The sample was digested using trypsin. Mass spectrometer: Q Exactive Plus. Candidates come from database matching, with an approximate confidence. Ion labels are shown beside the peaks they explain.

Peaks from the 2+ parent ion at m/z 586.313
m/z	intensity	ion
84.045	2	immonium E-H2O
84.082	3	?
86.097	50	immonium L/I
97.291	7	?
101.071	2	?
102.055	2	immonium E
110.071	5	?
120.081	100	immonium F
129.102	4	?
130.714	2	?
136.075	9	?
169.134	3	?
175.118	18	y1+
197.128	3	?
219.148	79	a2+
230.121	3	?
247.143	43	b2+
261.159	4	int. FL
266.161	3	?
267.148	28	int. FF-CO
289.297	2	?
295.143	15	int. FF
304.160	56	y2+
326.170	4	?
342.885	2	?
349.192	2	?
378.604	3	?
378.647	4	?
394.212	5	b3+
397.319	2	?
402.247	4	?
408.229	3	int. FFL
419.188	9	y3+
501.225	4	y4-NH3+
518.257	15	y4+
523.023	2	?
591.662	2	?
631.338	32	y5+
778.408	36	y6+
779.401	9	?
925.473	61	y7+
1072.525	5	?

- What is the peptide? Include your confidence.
  VFFFLVDER
Conf.: firm, 99%
Alternatives: none close

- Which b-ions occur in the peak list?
  b2 and b3.

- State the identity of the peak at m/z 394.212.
  m/z 394.212: b3+, the first 3 residues (VFF), charge 1+.

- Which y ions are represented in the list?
  y1, y2, y3, y4, y5, y6 and y7.